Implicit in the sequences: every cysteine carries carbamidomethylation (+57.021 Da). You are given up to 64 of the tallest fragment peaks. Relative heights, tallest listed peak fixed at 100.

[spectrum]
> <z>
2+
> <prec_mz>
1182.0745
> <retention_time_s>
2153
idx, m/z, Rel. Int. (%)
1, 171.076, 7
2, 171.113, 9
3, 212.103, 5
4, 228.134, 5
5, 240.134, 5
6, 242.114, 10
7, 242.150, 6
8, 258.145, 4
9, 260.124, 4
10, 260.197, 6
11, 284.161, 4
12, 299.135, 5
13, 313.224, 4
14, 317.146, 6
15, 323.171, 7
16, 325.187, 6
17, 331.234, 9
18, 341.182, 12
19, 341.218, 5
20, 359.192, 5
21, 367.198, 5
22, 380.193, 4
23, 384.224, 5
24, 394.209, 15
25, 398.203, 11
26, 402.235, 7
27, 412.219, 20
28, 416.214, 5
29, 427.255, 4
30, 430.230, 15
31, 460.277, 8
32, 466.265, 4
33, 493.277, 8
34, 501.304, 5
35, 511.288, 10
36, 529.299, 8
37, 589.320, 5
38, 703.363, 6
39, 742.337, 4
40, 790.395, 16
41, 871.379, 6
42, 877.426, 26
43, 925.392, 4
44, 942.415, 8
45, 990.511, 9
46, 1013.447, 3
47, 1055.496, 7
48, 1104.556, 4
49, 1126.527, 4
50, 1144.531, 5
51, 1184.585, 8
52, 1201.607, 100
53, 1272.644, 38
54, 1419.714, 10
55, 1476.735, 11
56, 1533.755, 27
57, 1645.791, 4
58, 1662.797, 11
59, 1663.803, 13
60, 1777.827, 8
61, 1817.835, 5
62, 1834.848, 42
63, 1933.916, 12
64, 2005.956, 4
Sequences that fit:
  GLSTAVGDEGGFAPNLSSNEEAIK 0.99
Formula: C100H159N27O39 | Calculated mass: 2362.1288 Da | Mass error: +2.4 ppm | Share of listed intensity explained: 78% | Backbone bonds with an ion: 21 of 23 | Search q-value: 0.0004 | Organism: Tepidanaerobacter acetatoxydans | Residues the ladder does not order: G1-L2, I23-K24
Assignments: 1201.61: y11; 1834.85: y18; 1272.64: y12; 1533.76: y15; 877.43: y8; 412.22: b5-H2O; 790.40: y7; 430.23: b5; 1663.80: y16 13C; 1933.92: y19; 341.18: b4-H2O; 1476.74: y14; 1662.80: y16; 1419.71: y13; 511.29: b6-H2O; 242.11: int(STA-H2O); 171.11: b2; 331.23: y3; 990.51: y9; 460.28: y4; 1184.59: y11-NH3; 1777.83: y17; 529.30: b6; 402.24: a5; 703.36: y6; 325.19: int(PNL); 260.20: y2; 228.13: int(NL); 359.19: b4; 1817.84: y18-NH3; 1144.53: b13-H2O; 501.30: a6; 589.32: y5; 212.10: int(PN); 240.13: b3-H2O; 313.22: y3-H2O; 1104.56: y10; 258.15: b3; 260.12: int(STA)

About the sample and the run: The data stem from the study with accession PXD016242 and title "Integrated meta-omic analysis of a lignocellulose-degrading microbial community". Conditions of this sample: organism: SEM1b microbial consortium (Ruminiclostridium thermocellum, Coprothermobacter proteolyticus, Methanothermobacter thermautotrophicus and others); material: cells from culture; medium: spruce cellulose medium; time: 38 h. The sample was digested using trypsin. For these measurements the instrument was Q Exactive and fragmentation was done by HCD.